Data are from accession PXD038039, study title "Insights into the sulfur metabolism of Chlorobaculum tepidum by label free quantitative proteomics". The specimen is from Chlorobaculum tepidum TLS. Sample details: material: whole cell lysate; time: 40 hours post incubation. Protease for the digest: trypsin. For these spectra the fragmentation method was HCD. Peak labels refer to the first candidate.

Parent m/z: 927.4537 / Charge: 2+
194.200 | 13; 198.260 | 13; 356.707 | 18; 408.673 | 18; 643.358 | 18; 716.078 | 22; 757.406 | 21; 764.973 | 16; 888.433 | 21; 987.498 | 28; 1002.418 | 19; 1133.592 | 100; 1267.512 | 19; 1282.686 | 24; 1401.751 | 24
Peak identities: y6 643.358; y7 757.406; y8 888.433; y9 987.498; y13 1401.751; y12-H2O 1282.686
Possible peptides: {"M[Oxidation]M[Oxidation]SATSLLVMNGPNLSR": "90%"}
PTMs: oxidation on M1 and oxidation on M2
Elemental formula: C75H132N22O26S3
Monoisotopic mass: 1852.8845 Da
Bonds covered: 5 of 16
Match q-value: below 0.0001
Protein match: 3-dehydroquinate dehydratase (aroQ, Q8KD64)
Location: 1-17
Protein's organism: Chlorobaculum tepidum
Neutral mass: 1852.893 Da
Stretches of unproven order: M1-A4, T5-L8, G12-R17